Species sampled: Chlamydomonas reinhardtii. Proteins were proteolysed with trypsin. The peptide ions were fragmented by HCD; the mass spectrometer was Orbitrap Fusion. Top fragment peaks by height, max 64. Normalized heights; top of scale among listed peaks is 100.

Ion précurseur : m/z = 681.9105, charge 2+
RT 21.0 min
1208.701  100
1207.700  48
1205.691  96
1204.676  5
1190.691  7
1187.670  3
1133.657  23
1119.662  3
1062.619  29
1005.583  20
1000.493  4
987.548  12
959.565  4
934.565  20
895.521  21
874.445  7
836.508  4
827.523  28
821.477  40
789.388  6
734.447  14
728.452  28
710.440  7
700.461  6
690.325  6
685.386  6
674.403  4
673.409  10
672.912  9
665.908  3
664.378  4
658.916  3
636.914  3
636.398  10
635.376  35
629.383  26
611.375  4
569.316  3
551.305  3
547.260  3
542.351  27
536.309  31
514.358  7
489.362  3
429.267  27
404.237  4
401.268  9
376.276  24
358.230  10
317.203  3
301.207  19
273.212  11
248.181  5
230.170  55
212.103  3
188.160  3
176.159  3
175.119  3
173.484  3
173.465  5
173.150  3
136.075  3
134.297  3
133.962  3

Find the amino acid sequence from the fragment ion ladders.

The precursor at m/z 681.9105 with charge 2+ has a neutral mass of 1361.806 Da.

y series, reading in from the C-terminus, initial value water plus a proton (19.018):
y1 376.276: +357.258 = K(+229.16)
y2 536.309: +160.033 = C(+57.02)
y3 635.376: +99.067 = V
y4 734.447: +99.071 = V
y5 821.477: +87.030 = S
y6 934.565: +113.088 = L/I
y? 1062.619: +128.054 = possibly Q, or A + G (order not shown)
Between the last y ion and the whole peptide (MH+): 300.19 = A with the terminal +229.16

Here is the b series, read from the N-terminus and starting from a proton (1.007):
b1 301.207: +300.200 = A with the terminal +229.16
b2 358.230: +57.023 = G
b3 429.267: +71.037 = A
b4 542.351: +113.084 = L/I
b5 629.383: +87.032 = S
b6 728.452: +99.069 = V
b7 827.523: +99.071 = V
b8 987.548: +160.025 = C(+57.02)
Beyond the last b ion, up to the whole peptide (MH+, less water): 357.26 = K(+229.16)

[TMT6plex]-AGALSVVC[Carbamidomethyl]K[TMT6plex] is the matched peptide, and its calculated mass is 1361.811 Da. Caveat: nothing in these steps tells L from I.

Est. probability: 0.99
What each peak is:
| m/z | ion |
|---|---|
| 230.17 | tag ion |
| 273.21 | a1 |
| 301.21 | b1 |
| 358.23 | b2 |
| 376.28 | y1 |
| 401.27 | a3 |
| 429.27 | b3 |
| 514.36 | a4 |
| 536.31 | y2 |
| 542.35 | b4 |
| 611.38 | b5-H2O |
| 629.38 | b5 |
| 635.38 | y3 |
| 672.91 | p-H2O++ |
| 673.41 | p-H2O++ isotope |
| 700.46 | a6 |
| 710.44 | b6-H2O |
| 728.45 | b6 |
| 734.45 | y4 |
| 821.48 | y5 |
| 827.52 | b7 |
| 934.57 | y6 |
| 987.55 | b8 |
| 1062.62 | y8 |